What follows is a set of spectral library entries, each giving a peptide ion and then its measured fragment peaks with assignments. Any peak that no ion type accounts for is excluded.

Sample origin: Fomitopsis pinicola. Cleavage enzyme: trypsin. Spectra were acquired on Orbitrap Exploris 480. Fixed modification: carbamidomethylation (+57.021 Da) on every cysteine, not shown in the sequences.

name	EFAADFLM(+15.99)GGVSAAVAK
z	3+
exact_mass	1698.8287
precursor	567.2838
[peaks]
120.081 <95> = imm. F
129.102 <50> = y1-H2O
130.086 <16> = y1-NH3
147.113 <47> = y1
218.151 <28> = y2
249.124 <49> = a2
258.107 <34> = int(AAD)
277.118 <21> = b2
317.219 <19> = y3
330.144 <37> = b3-H2O
401.183 <18> = b4-H2O
516.212 <25> = b5-H2O
546.326 <54> = y6
681.285 <23> = b6
702.417 <15> = y8
759.438 <100> = y9
842.480 <31> = y10-CH4SO
906.473 <39> = y10
END
Probability correct: 99%